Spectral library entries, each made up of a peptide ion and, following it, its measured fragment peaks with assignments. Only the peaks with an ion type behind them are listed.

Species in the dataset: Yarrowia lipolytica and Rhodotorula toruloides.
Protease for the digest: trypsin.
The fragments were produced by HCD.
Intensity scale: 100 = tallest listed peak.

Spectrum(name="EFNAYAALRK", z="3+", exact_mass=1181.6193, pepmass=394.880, mz_array=[120.080, 129.101, 130.085, 136.075, 147.112, 158.091, 186.088, 207.112, 235.108, 244.170, 249.122, 259.107, 262.118, 279.689, 303.212, 349.151, 361.220, 373.150, 396.739, 412.267, 416.296, 445.247, 453.760, 487.334, 558.372, 721.434, 792.471], intensity_array=[75, 9, 6, 66, 14, 26, 23, 26, 14, 14, 16, 14, 7, 22, 6, 10, 32, 25, 31, 7, 23, 50, 25, 54, 100, 45, 8], ion=["imm. F", "y1-18", "y1-17", "imm. Y", "y1", "int. NA-28", "int. NA", "int. AY-28", "int. AY", "y4^2+", "a2", "b2-18", "int. FN", "y5^2+", "y2", "int. NAY", "y6^2+", "b3-18", "y7^2+", "int. AALR", "y3", "y8-17^2+", "y8^2+", "y4", "y5", "y6", "y7"])
Match confidence: 0.99

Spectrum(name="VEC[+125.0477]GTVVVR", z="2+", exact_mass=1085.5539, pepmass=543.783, mz_array=[175.118, 201.122, 229.117, 274.187, 373.255, 387.133, 420.721, 429.728, 472.323, 573.369, 630.391, 840.433, 858.448, 969.480, 987.490], intensity_array=[7, 41, 31, 5, 12, 2, 5, 7, 8, 6, 20, 3, 100, 5, 21], ion=["y1", "a2", "b2", "y2", "y3", "int. C[+125.0477]GT", "y7-18^2+", "y7^2+", "y4", "y5", "y6", "y7-18", "y7", "y8-18", "y8"])
Match confidence: 0.99

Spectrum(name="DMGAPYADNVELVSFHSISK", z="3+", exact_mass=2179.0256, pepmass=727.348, mz_array=[120.080, 136.075, 147.113, 219.079, 233.128, 234.145, 247.075, 261.123, 304.096, 332.161, 347.137, 347.230, 375.133, 434.260, 447.188, 561.231, 571.319, 626.320, 660.302, 718.379, 721.346, 737.880, 773.401, 805.418, 854.928, 894.449, 903.455, 904.483, 938.975, 967.483, 1017.570, 1146.612, 1245.679, 1359.721, 1474.746, 1545.778], intensity_array=[2, 2, 2, 16, 4, 4, 13, 3, 38, 3, 3, 2, 10, 4, 5, 2, 3, 2, 5, 4, 2, 2, 7, 12, 5, 5, 100, 9, 4, 11, 6, 14, 3, 4, 4, 3], ion=["imm. F", "imm. Y", "y1", "a2", "int. PY-28", "y2", "b2", "int. PY", "b3", "int. APY", "a4", "y3", "b4", "y4", "int. PYAD", "int. PYADN", "y5", "y17^3+", "int. PYADNV", "y6", "parent-18^3+", "y13^2+", "y14^2+", "y7", "y15^2+", "y16-18^2+", "y16^2+", "y8", "y17^2+", "y18^2+", "y9", "y10", "y11", "y12", "y13", "y14"])
Match confidence: 0.99